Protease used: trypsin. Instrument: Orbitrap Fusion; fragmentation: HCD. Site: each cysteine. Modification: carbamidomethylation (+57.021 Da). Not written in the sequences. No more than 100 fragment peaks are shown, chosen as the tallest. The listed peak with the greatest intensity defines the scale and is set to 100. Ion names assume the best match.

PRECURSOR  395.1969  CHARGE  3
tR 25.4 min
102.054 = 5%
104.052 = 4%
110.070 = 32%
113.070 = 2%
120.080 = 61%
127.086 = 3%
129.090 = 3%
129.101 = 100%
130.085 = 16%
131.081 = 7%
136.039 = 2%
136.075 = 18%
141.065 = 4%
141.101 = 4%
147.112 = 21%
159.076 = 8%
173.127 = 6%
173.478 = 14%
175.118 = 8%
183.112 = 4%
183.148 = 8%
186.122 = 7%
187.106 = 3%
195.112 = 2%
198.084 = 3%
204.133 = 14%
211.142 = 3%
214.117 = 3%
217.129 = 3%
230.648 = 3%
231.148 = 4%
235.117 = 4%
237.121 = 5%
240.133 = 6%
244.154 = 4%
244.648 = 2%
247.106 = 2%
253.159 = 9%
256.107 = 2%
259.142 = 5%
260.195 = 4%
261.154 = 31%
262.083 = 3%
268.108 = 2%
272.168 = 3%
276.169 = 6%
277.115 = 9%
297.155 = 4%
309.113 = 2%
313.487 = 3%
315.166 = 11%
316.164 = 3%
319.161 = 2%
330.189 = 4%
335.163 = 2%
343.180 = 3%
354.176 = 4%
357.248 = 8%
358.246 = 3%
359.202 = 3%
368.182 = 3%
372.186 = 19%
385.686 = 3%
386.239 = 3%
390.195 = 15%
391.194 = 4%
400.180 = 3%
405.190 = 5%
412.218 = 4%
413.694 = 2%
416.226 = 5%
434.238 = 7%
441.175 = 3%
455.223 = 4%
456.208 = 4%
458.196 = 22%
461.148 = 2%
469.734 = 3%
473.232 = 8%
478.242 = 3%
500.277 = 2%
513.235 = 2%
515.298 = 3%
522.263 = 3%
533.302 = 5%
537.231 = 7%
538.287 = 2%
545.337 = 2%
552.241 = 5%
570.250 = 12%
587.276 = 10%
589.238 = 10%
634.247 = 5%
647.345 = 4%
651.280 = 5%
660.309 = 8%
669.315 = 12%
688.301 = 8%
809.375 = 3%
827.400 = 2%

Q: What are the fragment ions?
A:
- 147.112: y1+
- 204.133: y2+
- 261.154: y3+
- 131.081: y3++
- 390.195: y4+
- 537.231: y5+
- 276.169: b2+
- 434.238: b4+
- 533.302: b5+
- 647.345: b6+
- 129.101: y1-H2O+
- 130.085: y1-NH3+
- 186.122: y2-H2O+
- 187.106: y2-NH3+
- 372.186: y4-H2O+
- 473.232: y5-CH4SO+
- 587.276: y6-CH4SO+
- 634.247: y6-NH3+
- 259.142: b2-NH3+
- 316.164: b3-NH3+
- 416.226: b4-H2O+
- 515.298: b5-H2O+
- 297.155: int(TVN-H2O)
- 315.166: int(TVN)
- 386.239: int(KGTV)
- 102.054: Imm-E
- 104.052: Imm-M
- 120.080: Imm-F

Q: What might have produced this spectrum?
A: FKGTVNM(+15.99)EGGK
How sure: 0.99
Alternatives: -

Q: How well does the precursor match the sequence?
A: Calc. m/z 395.1974, error -1.2 ppm.

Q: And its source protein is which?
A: Gastrotropin-like protein (ROHU_003058, A0A498LG54), residues 80 to 90.

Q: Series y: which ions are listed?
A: y1, y2, y3, y4 and y5.